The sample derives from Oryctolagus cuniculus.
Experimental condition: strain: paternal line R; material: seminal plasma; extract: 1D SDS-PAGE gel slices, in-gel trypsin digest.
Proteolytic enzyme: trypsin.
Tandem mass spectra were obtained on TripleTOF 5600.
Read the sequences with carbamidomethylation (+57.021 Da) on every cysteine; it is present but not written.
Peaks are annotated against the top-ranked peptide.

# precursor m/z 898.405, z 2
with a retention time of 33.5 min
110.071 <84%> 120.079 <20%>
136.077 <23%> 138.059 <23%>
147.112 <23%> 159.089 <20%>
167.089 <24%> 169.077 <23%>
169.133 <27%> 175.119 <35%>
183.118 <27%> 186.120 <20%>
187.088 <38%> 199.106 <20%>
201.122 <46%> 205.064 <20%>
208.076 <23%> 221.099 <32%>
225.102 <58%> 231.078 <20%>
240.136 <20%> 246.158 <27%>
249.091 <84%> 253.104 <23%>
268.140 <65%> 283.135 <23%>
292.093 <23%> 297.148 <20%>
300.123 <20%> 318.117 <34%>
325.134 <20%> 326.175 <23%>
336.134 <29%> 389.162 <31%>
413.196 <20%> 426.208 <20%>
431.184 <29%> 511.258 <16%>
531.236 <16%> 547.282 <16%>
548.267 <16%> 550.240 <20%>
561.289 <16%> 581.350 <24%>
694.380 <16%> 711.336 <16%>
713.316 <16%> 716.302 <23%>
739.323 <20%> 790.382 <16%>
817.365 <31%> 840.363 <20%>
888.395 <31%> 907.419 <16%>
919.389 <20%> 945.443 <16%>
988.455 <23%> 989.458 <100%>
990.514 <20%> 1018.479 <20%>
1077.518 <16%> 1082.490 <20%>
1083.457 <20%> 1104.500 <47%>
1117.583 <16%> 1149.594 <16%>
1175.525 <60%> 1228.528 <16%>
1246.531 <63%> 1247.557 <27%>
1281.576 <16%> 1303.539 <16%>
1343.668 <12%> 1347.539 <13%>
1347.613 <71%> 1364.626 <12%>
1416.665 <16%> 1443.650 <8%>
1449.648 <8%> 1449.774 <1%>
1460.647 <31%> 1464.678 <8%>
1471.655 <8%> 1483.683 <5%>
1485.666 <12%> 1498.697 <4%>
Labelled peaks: 175.12 (y(1)) | 246.16 (y(2)) | 817.37 (y(6)) | 888.40 (y(7)) | 989.46 (y(8)) | 1175.53 (y(10)) | 1246.53 (y(11)) | 1347.61 (y(12)) | 249.09 (b(2)) | 389.16 (y(3)-NH3) | 1228.53 (y(11)-H2O) | 1443.65 (y(13)-NH3) | 231.08 (b(2)-H2O) | 318.12 (b(3)-H2O) | 221.10 (a(2)) | 120.08 (imm F) | 136.08 (imm Y)
Peptide call: M(ox)TSLTAADTATYFCAR
Probability: 99%
Modifications: oxidation on M1; Theoretical neutral mass: 1794.7917 Da; Share of listed intensity explained: 32%; Order taken from the database: M1-T2, S3-L4, A7-D8, T11-C14